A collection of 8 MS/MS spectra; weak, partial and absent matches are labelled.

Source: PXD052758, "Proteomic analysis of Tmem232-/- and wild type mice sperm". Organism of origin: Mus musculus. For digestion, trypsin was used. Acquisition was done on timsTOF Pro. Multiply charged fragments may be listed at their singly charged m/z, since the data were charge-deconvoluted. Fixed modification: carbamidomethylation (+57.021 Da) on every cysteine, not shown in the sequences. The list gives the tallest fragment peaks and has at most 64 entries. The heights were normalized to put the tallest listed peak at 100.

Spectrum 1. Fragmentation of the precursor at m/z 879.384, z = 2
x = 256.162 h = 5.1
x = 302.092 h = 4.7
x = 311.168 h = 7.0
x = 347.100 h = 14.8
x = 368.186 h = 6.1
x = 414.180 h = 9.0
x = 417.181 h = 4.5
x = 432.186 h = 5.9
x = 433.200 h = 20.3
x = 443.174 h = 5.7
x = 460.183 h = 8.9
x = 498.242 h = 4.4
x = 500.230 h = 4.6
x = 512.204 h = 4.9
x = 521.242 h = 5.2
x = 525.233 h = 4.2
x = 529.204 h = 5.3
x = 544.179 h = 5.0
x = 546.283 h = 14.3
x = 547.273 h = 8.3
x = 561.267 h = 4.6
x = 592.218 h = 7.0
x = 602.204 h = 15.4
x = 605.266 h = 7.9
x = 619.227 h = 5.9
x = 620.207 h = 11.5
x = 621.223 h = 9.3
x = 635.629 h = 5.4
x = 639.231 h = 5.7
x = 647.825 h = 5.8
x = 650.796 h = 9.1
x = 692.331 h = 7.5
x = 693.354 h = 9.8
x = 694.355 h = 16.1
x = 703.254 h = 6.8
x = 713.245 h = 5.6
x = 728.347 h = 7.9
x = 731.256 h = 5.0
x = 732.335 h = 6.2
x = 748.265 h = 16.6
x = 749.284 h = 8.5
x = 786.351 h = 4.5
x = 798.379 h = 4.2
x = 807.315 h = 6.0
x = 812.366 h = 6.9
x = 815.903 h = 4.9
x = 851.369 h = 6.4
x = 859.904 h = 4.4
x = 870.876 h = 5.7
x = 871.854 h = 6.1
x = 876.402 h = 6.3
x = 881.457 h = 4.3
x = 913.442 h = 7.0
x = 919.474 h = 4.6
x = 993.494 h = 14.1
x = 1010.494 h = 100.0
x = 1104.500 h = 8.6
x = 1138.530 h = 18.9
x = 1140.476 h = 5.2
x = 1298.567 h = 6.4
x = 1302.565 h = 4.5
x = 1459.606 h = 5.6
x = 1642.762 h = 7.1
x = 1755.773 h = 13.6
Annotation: 433.20 = y4; 546.28 = y5; 693.35 = y6; 913.44 = y8; 1010.49 = y9; 1138.53 = y10; 1298.57 = y11; 786.35 = y13 2+; 347.10 = b3; 460.18 = b4; 620.21 = b5; 748.27 = b6; 561.27 = y10-NH3 2+; 602.20 = b5-H2O; 731.26 = b6-NH3; 432.19 = a4; 592.22 = a5; 870.88 = precursor-NH3 2+; 692.33 = internal PGYFLN
Putative peptide: EGCLCQPGYFLNN[+0.9840]GK
How sure: 85%
Other contenders: EGCLCQPGYFLN[+0.9840]NGK, probability 10%
Elemental formula: C75H112N20O25S2
Stretches of unproven order: E1-G2, G8-Y9, N12-K15

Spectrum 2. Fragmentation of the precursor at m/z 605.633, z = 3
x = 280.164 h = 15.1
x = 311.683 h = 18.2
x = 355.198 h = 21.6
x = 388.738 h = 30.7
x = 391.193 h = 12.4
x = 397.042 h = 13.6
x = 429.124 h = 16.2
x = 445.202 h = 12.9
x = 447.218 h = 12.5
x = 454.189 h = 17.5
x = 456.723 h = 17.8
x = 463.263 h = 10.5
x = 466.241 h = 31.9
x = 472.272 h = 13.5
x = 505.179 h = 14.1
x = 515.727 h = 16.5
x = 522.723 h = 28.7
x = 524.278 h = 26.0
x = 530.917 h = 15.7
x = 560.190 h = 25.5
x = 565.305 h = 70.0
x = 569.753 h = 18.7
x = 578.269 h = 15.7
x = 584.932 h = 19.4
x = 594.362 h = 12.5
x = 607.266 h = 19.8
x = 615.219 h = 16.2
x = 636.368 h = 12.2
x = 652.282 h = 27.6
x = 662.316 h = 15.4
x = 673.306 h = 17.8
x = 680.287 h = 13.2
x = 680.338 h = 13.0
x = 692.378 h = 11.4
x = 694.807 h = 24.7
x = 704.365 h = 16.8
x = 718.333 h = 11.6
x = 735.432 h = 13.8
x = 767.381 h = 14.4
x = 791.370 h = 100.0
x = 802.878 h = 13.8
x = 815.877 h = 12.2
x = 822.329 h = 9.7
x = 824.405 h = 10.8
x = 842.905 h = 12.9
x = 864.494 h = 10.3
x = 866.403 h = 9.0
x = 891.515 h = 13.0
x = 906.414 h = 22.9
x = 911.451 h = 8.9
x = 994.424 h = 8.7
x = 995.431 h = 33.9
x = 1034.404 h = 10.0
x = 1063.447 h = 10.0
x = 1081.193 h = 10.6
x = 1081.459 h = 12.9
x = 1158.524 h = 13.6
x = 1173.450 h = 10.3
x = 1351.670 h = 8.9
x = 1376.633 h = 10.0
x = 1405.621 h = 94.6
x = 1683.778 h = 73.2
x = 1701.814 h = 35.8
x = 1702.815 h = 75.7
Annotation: 466.24 = y3; 565.31 = y4; 662.32 = y5; 791.37 = y6; 1405.62 = y12; 802.88 = y14 2+; 1701.81 = y15; 636.37 = b6; 735.43 = b7; 1063.45 = y9-NH3; 694.81 = y12-NH3 2+; 1683.78 = y15-H2O; 842.91 = y15-NH3 2+; 355.20 = internal KPE; 391.19 = internal VQY; 429.12 = internal SDED[-18.0106]; 454.19 = internal ED[-18.0106]VQ
Putative peptide: LPAKPEVSSDED[-18.0106]VQYR
How sure: 35%
Other contenders: LPAKPEVSSDE[-18.0106]DVQYR, probability 35%; LPAKPEVS[-18.0106]SDEDVQYR, probability 10%; LPAKPEVSS[-18.0106]DEDVQYR, probability 5%
Protein: Trifunctional enzyme subunit alpha, mitochondrial (Hadha, Q8BMS1)
Position in protein: 661-676
Species: Mus musculus

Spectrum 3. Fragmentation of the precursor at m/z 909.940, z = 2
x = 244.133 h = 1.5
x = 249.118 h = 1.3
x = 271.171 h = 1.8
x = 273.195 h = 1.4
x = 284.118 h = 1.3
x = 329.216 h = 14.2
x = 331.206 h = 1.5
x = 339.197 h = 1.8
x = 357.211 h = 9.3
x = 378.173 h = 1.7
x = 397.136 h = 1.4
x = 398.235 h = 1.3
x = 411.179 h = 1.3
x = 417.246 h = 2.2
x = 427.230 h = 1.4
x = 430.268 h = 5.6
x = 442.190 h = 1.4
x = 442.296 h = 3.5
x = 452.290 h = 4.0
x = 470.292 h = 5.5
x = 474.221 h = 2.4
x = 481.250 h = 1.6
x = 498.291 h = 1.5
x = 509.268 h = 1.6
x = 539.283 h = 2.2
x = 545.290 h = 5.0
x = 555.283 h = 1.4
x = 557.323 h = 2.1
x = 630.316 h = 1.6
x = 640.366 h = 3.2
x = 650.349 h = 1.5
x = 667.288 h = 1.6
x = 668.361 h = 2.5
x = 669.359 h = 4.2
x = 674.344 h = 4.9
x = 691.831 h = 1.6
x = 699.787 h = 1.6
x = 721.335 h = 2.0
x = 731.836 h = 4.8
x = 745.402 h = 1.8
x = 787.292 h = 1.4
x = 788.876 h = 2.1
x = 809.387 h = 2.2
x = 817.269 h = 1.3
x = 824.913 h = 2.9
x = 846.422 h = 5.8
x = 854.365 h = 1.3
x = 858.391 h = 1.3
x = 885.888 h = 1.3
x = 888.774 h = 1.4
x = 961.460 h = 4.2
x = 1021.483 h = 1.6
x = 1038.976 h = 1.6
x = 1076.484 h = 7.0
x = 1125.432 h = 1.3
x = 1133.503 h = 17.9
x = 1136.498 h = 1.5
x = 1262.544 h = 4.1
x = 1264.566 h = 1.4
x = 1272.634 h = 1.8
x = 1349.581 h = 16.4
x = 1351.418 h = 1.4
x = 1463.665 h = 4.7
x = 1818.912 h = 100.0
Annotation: 674.34 = y6; 846.42 = y8; 961.46 = y9; 1076.48 = y10; 1133.50 = y11; 1262.54 = y12; 1349.58 = y13; 731.84 = y14 2+; 244.13 = b3; 357.21 = b4; 470.29 = b5; 557.32 = b6; 339.20 = b4-H2O; 452.29 = b5-H2O; 668.36 = b7-H2O; 329.22 = a4
Putative peptide: SVGIISEGN[+0.9840]DTAEDIAAR
How sure: 99%
Elemental formula: C74H123N21O32
Protein: Sodium/potassium-transporting ATPase subunit alpha-4 (Atp1a4, Q9WV27)
Position in protein: 639-656
Species: Mus musculus
Stretches of unproven order: S1-G3, T11-A12, E13-R18

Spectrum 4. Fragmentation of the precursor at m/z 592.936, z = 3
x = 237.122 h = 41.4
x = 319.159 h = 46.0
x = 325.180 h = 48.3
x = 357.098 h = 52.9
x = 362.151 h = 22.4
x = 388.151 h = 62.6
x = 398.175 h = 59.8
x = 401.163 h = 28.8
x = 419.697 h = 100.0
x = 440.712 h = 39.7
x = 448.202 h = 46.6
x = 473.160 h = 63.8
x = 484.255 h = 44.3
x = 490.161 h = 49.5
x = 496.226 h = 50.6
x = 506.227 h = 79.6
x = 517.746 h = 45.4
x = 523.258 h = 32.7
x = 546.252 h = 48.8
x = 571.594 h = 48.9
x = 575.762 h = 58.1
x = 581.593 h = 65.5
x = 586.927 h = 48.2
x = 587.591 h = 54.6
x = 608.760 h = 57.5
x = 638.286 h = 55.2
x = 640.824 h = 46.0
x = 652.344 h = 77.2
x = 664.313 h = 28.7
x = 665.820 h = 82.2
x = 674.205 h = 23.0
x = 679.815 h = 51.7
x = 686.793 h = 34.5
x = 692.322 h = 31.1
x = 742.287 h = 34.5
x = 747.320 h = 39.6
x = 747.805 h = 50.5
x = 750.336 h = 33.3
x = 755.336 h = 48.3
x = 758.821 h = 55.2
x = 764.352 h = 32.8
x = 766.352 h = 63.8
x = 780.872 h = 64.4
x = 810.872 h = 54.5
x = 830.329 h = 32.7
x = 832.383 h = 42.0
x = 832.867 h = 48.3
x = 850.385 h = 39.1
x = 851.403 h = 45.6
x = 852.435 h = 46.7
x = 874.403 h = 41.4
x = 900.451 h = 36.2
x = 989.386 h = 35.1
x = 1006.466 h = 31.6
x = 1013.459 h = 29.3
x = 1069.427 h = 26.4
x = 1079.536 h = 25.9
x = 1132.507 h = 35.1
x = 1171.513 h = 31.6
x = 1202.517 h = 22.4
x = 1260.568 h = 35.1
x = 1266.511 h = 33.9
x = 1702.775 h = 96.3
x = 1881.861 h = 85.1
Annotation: none made
Putative peptide: unassigned

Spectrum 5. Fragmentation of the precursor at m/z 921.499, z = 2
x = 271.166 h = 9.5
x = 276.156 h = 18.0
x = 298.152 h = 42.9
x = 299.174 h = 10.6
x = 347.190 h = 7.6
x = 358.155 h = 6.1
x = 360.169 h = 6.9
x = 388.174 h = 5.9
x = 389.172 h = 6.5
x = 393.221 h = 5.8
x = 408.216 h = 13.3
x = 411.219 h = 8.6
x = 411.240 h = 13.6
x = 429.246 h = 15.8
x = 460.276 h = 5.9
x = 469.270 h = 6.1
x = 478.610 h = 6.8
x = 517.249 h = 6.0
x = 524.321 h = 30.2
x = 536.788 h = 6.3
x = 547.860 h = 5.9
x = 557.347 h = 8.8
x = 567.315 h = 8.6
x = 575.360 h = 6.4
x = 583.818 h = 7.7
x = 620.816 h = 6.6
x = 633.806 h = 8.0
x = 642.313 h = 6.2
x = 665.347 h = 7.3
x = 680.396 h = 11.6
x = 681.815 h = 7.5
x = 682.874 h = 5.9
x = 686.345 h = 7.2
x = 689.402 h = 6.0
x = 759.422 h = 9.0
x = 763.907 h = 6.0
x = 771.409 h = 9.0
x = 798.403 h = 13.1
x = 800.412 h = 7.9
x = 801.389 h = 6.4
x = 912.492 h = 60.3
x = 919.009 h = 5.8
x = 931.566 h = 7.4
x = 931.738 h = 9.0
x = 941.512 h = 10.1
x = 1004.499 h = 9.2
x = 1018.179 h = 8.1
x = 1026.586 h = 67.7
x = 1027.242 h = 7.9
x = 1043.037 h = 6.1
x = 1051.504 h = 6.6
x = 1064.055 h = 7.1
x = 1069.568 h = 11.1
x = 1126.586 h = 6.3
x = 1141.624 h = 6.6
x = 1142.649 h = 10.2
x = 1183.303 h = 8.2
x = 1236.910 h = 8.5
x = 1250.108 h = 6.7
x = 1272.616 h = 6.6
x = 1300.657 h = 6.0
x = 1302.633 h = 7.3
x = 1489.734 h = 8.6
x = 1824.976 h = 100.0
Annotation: 276.16 = y2; 347.19 = y3; 460.28 = y4; 759.42 = y7; 1026.59 = y10; 1300.66 = y12; 763.91 = y14 2+; 429.25 = b3; 642.31 = y12-NH3 2+; 298.15 = b2-H2O; 411.24 = b3-H2O; 524.32 = b4-H2O; 798.40 = b6-H2O; 912.49 = precursor-H2O 2+; 567.32 = internal PGLADL
Putative peptide: W[+15.9949]LLLCNPGLADLIAEK
How sure: 70%

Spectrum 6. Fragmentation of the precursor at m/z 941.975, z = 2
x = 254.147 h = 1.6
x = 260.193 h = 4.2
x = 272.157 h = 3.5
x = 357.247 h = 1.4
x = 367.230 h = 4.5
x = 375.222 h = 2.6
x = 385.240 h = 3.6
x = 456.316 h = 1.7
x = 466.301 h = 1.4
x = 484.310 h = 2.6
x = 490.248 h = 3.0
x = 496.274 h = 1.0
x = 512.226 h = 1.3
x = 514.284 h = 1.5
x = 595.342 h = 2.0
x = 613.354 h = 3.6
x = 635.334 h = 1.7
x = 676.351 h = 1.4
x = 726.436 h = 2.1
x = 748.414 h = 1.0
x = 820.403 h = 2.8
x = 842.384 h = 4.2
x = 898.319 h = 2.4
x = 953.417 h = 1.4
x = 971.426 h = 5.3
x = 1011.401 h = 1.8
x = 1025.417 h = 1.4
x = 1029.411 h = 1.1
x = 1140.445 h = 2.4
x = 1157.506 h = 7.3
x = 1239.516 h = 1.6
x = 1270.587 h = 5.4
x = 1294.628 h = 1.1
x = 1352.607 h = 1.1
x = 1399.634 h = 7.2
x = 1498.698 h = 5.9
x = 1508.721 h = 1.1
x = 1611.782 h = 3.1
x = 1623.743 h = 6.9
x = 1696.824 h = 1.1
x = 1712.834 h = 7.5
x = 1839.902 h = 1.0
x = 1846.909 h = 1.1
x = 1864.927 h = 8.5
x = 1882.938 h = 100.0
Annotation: 260.19 = y2; 375.22 = y3; 490.25 = y4; 676.35 = y6; 820.40 = y8; 971.43 = y9; 1157.51 = y10; 1270.59 = y11; 1399.63 = y12; 1498.70 = y13; 1611.78 = y14; 1712.83 = y15; 272.16 = b3; 385.24 = b4; 484.31 = b5; 613.35 = b6; 726.44 = b7; 1294.63 = b12; 1508.72 = b14; 1623.74 = b15; 953.42 = y9-H2O; 254.15 = b3-H2O; 367.23 = b4-H2O; 466.30 = b5-H2O; 595.34 = b6-H2O; 357.25 = a4; 456.32 = a5; 1882.94 = precursor
Putative peptide: GLTLVELWEGSSVDDIK + a sodium ion in place of a proton (+21.982 Da) (site open)
How sure: 90%

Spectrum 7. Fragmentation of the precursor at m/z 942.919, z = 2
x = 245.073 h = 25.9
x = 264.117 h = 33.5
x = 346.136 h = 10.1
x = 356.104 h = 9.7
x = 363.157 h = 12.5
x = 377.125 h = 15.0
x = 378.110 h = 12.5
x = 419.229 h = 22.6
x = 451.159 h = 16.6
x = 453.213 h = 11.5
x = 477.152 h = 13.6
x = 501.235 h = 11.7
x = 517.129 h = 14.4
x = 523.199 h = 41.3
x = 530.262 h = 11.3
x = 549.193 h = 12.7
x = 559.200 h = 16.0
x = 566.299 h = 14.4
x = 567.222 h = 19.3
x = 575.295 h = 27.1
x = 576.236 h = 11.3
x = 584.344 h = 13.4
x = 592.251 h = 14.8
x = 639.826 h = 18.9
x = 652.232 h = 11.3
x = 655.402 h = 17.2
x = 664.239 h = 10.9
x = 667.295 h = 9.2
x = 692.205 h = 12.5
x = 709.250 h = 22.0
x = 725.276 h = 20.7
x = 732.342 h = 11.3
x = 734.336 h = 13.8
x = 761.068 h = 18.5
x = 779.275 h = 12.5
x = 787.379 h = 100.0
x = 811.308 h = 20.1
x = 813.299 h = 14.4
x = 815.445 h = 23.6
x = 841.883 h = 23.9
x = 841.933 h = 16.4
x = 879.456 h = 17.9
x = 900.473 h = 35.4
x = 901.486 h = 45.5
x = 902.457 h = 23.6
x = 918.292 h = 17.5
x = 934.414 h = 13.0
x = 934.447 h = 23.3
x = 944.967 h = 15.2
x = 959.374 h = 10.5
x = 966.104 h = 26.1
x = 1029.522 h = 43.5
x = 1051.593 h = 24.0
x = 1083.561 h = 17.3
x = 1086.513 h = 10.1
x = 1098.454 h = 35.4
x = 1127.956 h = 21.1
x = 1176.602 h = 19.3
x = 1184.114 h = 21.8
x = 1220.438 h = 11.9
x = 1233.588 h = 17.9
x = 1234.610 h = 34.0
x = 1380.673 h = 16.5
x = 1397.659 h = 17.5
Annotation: 575.30 = y5; 787.38 = y7; 900.47 = y8; 1029.52 = y9; 1176.60 = y10; 1233.59 = y11; 1380.67 = y12; 652.23 = b5; 709.25 = b6; 1098.45 = b9; 934.41 = precursor-NH3 2+
Putative peptide: MEDEFGFEIPDIDAEK
How sure: 80%

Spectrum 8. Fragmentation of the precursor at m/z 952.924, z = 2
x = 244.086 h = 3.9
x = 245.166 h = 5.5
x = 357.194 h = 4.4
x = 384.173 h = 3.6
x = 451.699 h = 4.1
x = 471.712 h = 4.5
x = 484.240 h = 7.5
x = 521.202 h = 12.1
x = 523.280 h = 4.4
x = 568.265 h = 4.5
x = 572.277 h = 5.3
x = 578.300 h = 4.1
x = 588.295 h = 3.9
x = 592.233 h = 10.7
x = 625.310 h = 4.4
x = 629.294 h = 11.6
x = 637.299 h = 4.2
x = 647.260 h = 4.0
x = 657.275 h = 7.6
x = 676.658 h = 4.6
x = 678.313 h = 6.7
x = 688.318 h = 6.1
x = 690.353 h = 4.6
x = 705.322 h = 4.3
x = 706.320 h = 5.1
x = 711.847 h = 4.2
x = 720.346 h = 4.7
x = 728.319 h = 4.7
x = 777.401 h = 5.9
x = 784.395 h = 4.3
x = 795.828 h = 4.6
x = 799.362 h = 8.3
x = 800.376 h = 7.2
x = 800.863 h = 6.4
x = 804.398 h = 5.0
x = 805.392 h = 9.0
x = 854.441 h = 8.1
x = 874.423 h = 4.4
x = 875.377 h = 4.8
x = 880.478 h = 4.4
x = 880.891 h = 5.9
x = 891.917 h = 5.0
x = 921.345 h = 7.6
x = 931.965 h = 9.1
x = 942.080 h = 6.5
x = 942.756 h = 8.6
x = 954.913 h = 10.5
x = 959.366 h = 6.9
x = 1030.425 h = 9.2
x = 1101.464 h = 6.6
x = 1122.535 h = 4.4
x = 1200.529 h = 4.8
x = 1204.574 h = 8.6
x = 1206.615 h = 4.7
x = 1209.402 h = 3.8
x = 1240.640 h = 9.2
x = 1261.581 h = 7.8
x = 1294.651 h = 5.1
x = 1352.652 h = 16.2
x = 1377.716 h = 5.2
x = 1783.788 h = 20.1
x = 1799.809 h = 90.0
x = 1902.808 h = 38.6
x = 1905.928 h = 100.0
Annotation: 657.28 = y7; 728.32 = y8; 799.36 = y9; 1030.43 = y11; 1101.46 = y12; 1200.53 = y13; 521.20 = b5; 592.23 = b6; 705.32 = b7; 804.40 = b8
Putative peptide: DGGQYALVAACAAGGQGHAM
How sure: 90%
Elemental formula: C78H121N25O27S2
Protein: Trifunctional enzyme subunit beta, mitochondrial (Hadhb, Q99JY0)
Position in protein: 449-468
Species: Mus musculus
Peptide ends: one end was not made by the enzyme
Stretches of unproven order: D1-Y5, A10-C11, G14-M20